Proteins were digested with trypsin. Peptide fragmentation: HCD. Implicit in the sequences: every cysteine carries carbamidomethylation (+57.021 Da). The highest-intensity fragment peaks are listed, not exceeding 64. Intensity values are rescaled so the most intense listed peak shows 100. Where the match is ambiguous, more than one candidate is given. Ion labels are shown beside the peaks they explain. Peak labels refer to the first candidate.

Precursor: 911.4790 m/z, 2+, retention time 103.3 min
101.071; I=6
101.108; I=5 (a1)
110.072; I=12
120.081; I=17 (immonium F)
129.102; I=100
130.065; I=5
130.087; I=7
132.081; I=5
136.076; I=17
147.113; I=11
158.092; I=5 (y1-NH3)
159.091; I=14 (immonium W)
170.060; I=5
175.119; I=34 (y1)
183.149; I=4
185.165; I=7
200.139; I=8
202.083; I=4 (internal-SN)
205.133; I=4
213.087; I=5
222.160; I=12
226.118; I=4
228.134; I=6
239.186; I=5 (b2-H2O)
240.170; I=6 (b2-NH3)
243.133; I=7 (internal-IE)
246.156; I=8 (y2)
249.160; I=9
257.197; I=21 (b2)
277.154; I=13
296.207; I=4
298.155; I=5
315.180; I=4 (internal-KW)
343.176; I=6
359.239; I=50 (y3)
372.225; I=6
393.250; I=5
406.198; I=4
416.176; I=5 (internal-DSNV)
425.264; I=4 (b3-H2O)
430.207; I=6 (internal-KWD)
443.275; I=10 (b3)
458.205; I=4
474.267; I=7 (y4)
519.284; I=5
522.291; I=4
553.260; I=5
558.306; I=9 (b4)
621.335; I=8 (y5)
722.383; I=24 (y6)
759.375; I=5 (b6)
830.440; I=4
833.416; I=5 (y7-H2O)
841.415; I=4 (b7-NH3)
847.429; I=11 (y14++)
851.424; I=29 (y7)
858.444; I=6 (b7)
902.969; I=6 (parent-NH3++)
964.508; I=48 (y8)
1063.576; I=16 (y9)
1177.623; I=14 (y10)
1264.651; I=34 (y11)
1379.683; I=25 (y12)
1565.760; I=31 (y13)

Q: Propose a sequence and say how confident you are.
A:
1) KKWDSNVIETFDIAR	0.99

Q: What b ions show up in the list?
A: b2, b3, b4, b6 and b7.

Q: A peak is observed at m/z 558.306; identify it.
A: Peak m/z 558.306 -> b4: the first 4 residues (KKWD), charge 1+.